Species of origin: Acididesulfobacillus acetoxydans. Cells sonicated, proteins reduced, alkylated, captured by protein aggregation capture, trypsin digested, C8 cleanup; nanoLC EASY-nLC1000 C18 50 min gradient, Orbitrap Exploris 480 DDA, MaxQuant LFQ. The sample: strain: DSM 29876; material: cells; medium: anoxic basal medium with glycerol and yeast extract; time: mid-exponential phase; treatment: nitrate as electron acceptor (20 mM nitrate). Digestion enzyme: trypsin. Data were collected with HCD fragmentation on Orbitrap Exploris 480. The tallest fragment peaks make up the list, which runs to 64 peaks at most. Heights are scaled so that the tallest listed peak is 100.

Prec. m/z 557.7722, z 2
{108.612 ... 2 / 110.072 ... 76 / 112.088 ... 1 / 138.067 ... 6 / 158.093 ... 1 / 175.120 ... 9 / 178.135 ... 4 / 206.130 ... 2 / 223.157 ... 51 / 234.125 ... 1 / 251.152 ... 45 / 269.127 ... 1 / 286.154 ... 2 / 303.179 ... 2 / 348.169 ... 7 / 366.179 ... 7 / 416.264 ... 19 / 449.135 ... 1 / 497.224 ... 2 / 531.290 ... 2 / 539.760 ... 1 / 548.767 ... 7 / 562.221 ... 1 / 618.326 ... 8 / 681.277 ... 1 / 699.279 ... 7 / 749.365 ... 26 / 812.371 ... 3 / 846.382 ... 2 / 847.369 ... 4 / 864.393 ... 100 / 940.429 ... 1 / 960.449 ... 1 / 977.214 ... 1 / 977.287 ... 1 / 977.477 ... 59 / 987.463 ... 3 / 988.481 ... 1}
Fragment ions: y1 (175.120), y2 (303.179), y3 (416.264), y4 (531.290), y5 (618.326), y6 (749.365), y7 (864.393), y8 (977.477), b2 (251.152), b3 (366.179), b4 (497.224), b6 (699.279), b7 (812.371), b8 (940.429), y1-NH3 (158.093), y2-NH3 (286.154), y7-H2O (846.382), y7-NH3 (847.369), y8-NH3 (960.449), b3-H2O (348.169), a2 (223.157), precursor-H2O++ (548.767), int. DMSD (449.135), Imm-H (110.072), Imm-R-NH3 (112.088)
Ranked matches:
1. HLDMSDLQR, probability 99%
Error: +5.5 ppm
Explained intensity: 94%
Bonds covered: 8 of 8
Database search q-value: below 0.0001
Source protein: 8-amino-7-oxononanoate synthase (DEACI_1361, A0A8S0W2I6)